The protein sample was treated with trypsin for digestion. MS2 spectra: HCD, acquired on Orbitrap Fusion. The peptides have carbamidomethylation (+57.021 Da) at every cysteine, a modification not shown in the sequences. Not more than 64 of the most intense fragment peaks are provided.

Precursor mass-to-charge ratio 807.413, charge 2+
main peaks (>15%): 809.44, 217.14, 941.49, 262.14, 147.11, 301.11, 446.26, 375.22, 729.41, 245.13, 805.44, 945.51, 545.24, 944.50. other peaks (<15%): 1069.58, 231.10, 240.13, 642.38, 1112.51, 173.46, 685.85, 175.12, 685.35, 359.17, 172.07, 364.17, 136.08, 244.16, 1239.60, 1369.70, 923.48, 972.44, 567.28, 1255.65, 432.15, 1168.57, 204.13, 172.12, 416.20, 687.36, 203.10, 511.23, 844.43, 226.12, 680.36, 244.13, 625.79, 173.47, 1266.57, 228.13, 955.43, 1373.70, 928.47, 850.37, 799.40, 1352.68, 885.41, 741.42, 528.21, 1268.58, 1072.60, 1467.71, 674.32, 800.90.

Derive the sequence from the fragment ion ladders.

Neutral precursor mass: 1612.811 Da, from m/z 807.413 at charge 2+.

The y ladder begins at 19.018 (water plus a proton) and is read from the C-terminus:
y1 147.11: +128.09 = K
y2 262.14: +115.03 = D
y3 375.22: +113.08 = L/I
y4 446.26: +71.04 = A
y6 642.38: +196.12 = a gap that may be P + V (this step gives no order)
y7 729.41: +87.03 = S
y8 844.43: +115.02 = D
y9 941.49: +97.06 = P
y10 1069.58: +128.09 = K
y? 1255.65: +186.07 = a gap that may be W, or A + D, or E + G (this step gives no order)
y? 1369.70: +114.05 = N
From: last y ion; to: whole peptide (MH+); difference: 244.12 = a gap that may be F + P, or L/I + M (this step gives no order)

b ions: N-terminus first, starting mass one proton (1.007):
b2 245.13: +244.12 = a gap that may be F + P, or L/I + M (this step gives no order)
b3 359.17: +114.04 = N
b4 416.20: +57.03 = G
b5 545.24: +129.04 = E
b? 885.41: +340.17 = an unread stretch
b? 972.44: +87.03 = S
b? 1168.57: +196.13 = a gap that may be P + V (this step gives no order)
b? 1239.60: +71.03 = A
b? 1352.68: +113.08 = L/I
b? 1467.71: +115.03 = D
MH+ minus water minus the last b ion: 128.10 = K

Putting the steps together: <244.12>NGEKPDS<196.13>ALDK. This is not a full sequence. L stands for leucine or isoleucine, which have the same mass.

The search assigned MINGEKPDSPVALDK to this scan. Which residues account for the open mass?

Gap 244.12 -> MI (244.125)
Gap 196.13 -> PV (196.121)
The peptide's calculated mass is 1612.813 Da.

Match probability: 0.99
Labelled peaks:
  147.11 y1
  172.07 NG internal
  217.14 a2
  228.13 IN internal
  244.13 y2-H2O
  245.13 b2
  262.14 y2
  301.11 NGE internal
  359.17 b3
  375.22 y3
  416.20 b4
  446.26 y4
  528.21 b5-NH3
  545.24 b5
  567.28 PDSPVA internal
  642.38 y6
  685.35 y13²⁺
  685.85 y13²⁺ M+1
  729.41 y7
  844.43 y8
  885.41 b8
  923.48 y9-H2O
  941.49 y9
  972.44 b9
  1069.58 y10
  1168.57 b11
  1239.60 b12
  1255.65 y12
  1352.68 b13
  1369.70 y13
  1467.71 b14